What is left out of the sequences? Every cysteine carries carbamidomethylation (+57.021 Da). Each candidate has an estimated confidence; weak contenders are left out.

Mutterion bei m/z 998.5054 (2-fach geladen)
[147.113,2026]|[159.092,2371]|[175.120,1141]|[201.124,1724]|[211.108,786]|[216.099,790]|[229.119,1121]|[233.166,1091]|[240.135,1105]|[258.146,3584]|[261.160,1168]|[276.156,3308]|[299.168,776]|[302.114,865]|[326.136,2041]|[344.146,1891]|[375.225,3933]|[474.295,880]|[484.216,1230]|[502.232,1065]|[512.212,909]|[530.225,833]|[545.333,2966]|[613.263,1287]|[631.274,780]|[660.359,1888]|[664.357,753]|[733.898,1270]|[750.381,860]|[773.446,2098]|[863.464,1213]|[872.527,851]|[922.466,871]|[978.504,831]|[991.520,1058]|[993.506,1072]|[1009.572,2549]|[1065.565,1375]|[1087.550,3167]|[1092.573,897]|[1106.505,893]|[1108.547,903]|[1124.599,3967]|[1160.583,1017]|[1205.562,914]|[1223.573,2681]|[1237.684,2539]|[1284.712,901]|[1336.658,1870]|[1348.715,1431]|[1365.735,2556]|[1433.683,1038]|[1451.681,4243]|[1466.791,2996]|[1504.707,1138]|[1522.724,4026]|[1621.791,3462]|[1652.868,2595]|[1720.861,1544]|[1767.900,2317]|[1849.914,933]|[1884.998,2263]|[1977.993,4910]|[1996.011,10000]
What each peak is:
ion	m/z
y1	147.11
y2	276.16
y3	375.23
y4	474.30
y5	545.33
y6	660.36
y7	773.45
y9	1009.57
y10	1124.60
y11	1237.68
y12	1365.74
y13	1466.79
y13 2+	733.90
y14	1652.87
y15	1767.90
b2	229.12
b3	344.15
b4	530.23
b5	631.27
b10	1223.57
b11	1336.66
b12	1451.68
b13	1522.72
b14	1621.79
b15	1720.86
b16	1849.91
y2-H2O	258.15
y12-NH3	1348.72
b2-H2O	211.11
b3-H2O	326.14
b4-H2O	512.21
b5-H2O	613.26
b10-H2O	1205.56
b12-H2O	1433.68
b13-H2O	1504.71
a2	201.12
a4	502.23
prec	1996.01
int DW	302.11
Imm-W	159.09
Best hit: EVDWTQLDHVIDAVVEK
Confidence in the match: secure, 99%
Mods: none; Monoisotopic mass: 1994.9949 Da; Mass error: +0.7 ppm; Share of listed intensity explained: 74%; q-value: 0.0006; Measured neutral mass: 1994.996 Da

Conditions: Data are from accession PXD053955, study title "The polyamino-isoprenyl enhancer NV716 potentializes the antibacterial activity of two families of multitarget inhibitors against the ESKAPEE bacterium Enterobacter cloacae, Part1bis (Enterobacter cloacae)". Origin (species): Enterobacter cloacae. Sample conditions: strain: ATCC 23355; material: cell lysate; extract: streptavidin enrichment of click-labelled proteins. The digesting enzyme was trypsin. Instrument used: Q Exactive Plus. Fragments with a clear isotope pattern were recalculated as singly charged ions.